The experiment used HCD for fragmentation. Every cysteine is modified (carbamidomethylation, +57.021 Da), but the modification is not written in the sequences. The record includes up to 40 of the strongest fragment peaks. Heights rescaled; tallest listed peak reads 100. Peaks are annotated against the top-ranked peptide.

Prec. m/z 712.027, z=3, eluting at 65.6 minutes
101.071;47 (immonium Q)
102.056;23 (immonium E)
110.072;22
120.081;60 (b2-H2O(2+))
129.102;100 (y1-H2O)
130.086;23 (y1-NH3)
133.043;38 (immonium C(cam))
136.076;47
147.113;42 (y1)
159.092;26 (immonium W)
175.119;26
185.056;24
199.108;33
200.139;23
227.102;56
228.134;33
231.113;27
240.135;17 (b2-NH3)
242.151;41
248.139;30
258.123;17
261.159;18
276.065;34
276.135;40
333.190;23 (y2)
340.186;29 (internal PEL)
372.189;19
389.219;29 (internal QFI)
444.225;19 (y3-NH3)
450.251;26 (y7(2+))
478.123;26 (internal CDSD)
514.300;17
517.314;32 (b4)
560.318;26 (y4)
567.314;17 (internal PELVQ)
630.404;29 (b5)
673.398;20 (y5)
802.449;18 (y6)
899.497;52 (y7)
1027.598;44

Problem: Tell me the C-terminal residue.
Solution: Lysine (K)

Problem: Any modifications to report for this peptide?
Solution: No, there is none to report.

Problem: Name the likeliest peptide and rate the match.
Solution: KQFILQCDSDPELVQWK
Certainty: secure

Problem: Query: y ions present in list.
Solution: y1, y2, y4, y5, y6 and y7.

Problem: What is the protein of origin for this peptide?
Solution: Beta-adrenergic receptor kinase 1 (GRK2, P25098), residues 628 to 644.

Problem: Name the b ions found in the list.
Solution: b4 and b5.

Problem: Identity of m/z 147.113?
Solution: It is y1 at m/z 147.113: the last residue (K), charge 1+.